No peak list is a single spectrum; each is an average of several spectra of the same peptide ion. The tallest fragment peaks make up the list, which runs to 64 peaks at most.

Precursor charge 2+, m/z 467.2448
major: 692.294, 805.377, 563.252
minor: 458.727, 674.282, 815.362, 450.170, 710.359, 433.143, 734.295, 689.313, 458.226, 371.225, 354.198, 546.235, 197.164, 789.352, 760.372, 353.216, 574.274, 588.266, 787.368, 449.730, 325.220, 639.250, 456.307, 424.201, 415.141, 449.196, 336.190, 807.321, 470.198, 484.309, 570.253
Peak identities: 353.216 [b3-H2O+] | 354.198 [b3-NH3+] | 371.225 [b3+] | 433.143 [y3-NH3+] | 450.170 [y3+] | 456.307 [a4+] | 458.727 [precursor-NH3++] | 484.309 [b4+] | 563.252 [y4+] | 674.282 [y5-H2O+] | 692.294 [y5+] | 787.368 [y6-H2O+] | 805.377 [y6+]
Top hit: KIEIC[+57.0215]DR - secure, 99%
Mods: carbamidomethylation on C5; Formula: C38H68N12O13S; Monoisotopic mass: 932.4750 Da; Matched intensity: 85%; Bonds covered: 4 of 6

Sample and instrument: The sample originates from Zea mays. Tandem mass spectra were obtained by CID.